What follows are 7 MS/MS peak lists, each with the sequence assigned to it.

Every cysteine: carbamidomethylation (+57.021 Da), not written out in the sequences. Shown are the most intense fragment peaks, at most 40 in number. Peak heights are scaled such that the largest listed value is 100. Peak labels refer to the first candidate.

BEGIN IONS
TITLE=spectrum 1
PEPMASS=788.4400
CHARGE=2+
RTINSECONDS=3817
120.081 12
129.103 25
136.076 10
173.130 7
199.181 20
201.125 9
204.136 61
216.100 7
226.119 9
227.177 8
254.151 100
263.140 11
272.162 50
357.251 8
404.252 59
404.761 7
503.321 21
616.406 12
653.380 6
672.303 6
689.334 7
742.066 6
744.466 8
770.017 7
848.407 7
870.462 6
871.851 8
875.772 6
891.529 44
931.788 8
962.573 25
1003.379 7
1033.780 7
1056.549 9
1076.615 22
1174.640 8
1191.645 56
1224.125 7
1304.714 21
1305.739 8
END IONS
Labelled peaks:
204.136  y2 +GK
404.252  y4 +SI
503.321  y5 +V
616.406  y6 +L
744.466  y7 +Q
891.529  y8 +F
962.573  y9 +A
1076.615  y10 +N
1191.645  y11 +N[Deamidated]
272.162  b3 +ASL
129.103  y1-H2O
254.151  b3-H2O
1056.549  b10-NH3
173.130  int(SL-CO)
199.181  int(LI-CO)
201.125  int(SL)
227.177  int(LI)
120.081  imm F
Interpretation: ASLIN[Deamidated]NAFQLVSIGK, 98%
Share of listed intensity explained: 76%

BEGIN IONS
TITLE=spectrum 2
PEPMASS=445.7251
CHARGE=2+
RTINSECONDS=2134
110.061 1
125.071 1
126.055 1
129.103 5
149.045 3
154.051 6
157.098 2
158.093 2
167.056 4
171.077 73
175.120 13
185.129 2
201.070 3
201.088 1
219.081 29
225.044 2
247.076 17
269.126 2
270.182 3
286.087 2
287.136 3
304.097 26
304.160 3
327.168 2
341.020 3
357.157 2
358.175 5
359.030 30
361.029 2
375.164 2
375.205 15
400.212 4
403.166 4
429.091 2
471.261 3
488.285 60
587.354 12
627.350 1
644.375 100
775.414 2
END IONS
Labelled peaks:
175.120  y1 +R
304.160  y2 +E
488.285  y4 +IA
587.354  y5 +V
644.375  y6 +G
775.414  y7 +M
247.076  b2 +N[Deamidated]M
304.097  b3 +G
403.166  b4 +V
158.093  y1-NH3
287.136  y2-NH3
358.175  y3-NH3
471.261  y4-NH3
627.350  y6-NH3
286.087  b3-H2O
219.081  a2
129.103  int(GV-CO)
157.098  int(GV)
185.129  int(IA)
201.088  int(AE)
270.182  int(GVI)
Interpretation: N[Deamidated]MGVIAER, 99%
Share of listed intensity explained: 65%

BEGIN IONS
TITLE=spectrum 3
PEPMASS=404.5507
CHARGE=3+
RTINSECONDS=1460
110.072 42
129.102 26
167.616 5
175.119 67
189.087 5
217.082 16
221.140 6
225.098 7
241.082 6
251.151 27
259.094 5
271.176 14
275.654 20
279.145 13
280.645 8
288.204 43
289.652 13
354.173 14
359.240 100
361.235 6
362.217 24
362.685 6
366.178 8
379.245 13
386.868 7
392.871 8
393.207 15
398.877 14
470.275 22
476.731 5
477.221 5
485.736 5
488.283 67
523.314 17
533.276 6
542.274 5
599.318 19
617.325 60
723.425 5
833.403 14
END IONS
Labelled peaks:
175.119  y1 +R
288.204  y2 +L
359.240  y3 +A
488.283  y4 +E
617.325  y5 +E
833.403  y7 +SQ[Deamidated]
485.736  y8^2+ +H
542.274  y9^2+ +I
379.245  b3 +KIH
362.685  b6^2+ +SQ[Deamidated]E
271.176  y2-NH3
470.275  y4-H2O
599.318  y5-H2O
476.731  y8-H2O^2+
477.221  y8-NH3^2+
533.276  y9-H2O^2+
361.235  b3-H2O
362.217  b3-NH3
289.652  b5-NH3^2+
354.173  b6-NH3^2+
398.877  precursor-NH3^3+
189.087  int(SQ[Deamidated]-CO)
217.082  int(SQ[Deamidated])
225.098  int(HS)
241.082  int(Q[Deamidated]E-H2O)
251.151  int(IH)
259.094  int(Q[Deamidated]E)
110.072  imm H
Interpretation: KIHSQ[Deamidated]EEALR, 99%
Share of listed intensity explained: 82%

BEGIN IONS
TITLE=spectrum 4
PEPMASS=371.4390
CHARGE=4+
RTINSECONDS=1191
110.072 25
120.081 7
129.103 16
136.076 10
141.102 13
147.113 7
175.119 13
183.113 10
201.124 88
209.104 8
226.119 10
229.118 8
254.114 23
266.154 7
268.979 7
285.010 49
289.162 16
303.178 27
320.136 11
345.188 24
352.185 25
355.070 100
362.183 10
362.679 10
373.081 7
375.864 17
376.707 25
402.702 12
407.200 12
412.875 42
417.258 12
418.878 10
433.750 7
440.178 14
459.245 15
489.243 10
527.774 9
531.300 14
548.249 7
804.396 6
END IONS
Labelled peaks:
175.119  y1 +R
289.162  y2 +N
417.258  y3 +K
531.300  y4 +N
266.154  y4^2+
345.188  y6^2+ +SA
804.396  y7 +D
402.702  y7^2+
459.245  y8^2+ +I
527.774  y9^2+ +H
352.185  y9^3+
375.864  y10^3+ +A
418.878  y11^3+ +E
229.118  b2 +DL
548.249  b5-H2O
201.124  a2
209.104  int(AH)
110.072  imm H
Interpretation: DLEAHIDSANKNR, 99%
Share of listed intensity explained: 42%

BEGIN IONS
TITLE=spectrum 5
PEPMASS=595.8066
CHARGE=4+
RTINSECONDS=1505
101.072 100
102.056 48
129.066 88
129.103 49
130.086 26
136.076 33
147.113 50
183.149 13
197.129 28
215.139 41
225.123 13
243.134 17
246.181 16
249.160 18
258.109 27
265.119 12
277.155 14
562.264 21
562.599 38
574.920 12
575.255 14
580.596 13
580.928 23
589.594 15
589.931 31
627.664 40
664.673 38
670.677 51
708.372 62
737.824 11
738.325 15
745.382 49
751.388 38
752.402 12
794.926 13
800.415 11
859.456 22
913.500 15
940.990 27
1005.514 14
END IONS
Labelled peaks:
147.113  y1 +K
859.456  y14^2+
940.990  y15^2+ +Y
627.664  y15^3+
1005.514  y16^2+ +E
670.677  y16^3+
708.372  y17^3+ +L
751.388  y18^3+ +E
129.066  b2 +GA
258.109  b3 +E
129.103  y1-H2O
130.086  y1-NH3
101.072  a2
215.139  int(EL-CO)
225.123  int(EL-H2O)
243.134  int(EL)
102.056  imm E
136.076  imm Y
Interpretation: GAELEYESLKRQELESENKK, 90%
Share of listed intensity explained: 63%

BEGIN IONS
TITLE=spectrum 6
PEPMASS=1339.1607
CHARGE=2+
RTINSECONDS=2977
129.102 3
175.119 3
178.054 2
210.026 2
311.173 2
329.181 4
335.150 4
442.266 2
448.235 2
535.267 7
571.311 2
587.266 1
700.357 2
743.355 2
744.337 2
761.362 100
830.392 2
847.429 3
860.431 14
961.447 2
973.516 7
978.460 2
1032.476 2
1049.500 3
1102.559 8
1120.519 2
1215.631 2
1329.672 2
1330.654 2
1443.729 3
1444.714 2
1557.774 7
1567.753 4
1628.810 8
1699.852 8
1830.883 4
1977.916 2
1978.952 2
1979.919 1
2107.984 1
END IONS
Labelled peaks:
175.119  y1 +R
335.150  y2 +C
448.235  y3 +L
535.267  y4 +S
761.362  y6 +PE
860.431  y7 +V
973.516  y8 +L
1102.559  y9 +E
1443.729  y12 +NNL
1557.774  y13 +N
1628.810  y14 +A
1699.852  y15 +A
1830.883  y16 +M
329.181  b3 +LTN
442.266  b4 +L
571.311  b5 +E
700.357  b6 +E
847.429  b7 +F
978.460  b8 +M
1049.500  b9 +A
743.355  y6-H2O
744.337  y6-NH3
311.173  b3-H2O
830.392  b7-NH3
1032.476  b9-NH3
Interpretation: LTNLEEFMAANNNLELVPESLCR, 99%
Share of listed intensity explained: 86%

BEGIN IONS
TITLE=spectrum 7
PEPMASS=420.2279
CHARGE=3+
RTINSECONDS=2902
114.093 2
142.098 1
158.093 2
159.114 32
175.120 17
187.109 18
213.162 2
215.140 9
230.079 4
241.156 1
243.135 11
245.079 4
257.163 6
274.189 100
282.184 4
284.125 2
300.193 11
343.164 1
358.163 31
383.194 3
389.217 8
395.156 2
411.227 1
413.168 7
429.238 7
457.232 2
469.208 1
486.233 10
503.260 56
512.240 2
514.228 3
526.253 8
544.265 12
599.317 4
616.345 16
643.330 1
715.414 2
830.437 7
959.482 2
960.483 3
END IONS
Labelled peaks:
175.120  y1 +R
274.189  y2 +V
389.217  y3 +D
503.260  y4 +N
616.345  y5 +I
715.414  y6 +V
830.437  y7 +D
959.482  y8 +E
187.109  b2 +SV
300.193  b3 +I
429.238  b4 +E
544.265  b5 +D
643.330  b6 +V
158.093  y1-NH3
257.163  y2-NH3
486.233  y4-NH3
599.317  y5-NH3
282.184  b3-H2O
411.227  b4-H2O
526.253  b5-H2O
159.114  a2
213.162  int(VI)
215.140  int(IE-CO)
230.079  int(ND)
243.135  int(IE)
245.079  int(ED)
343.164  int(IND)
358.163  int(IED)
457.232  int(VIED)
Interpretation: SVIEDVINDVR, 99%
Share of listed intensity explained: 93%

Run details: Taxonomy: Homo sapiens. enzyme=trypsin. Dissociation method: HCD.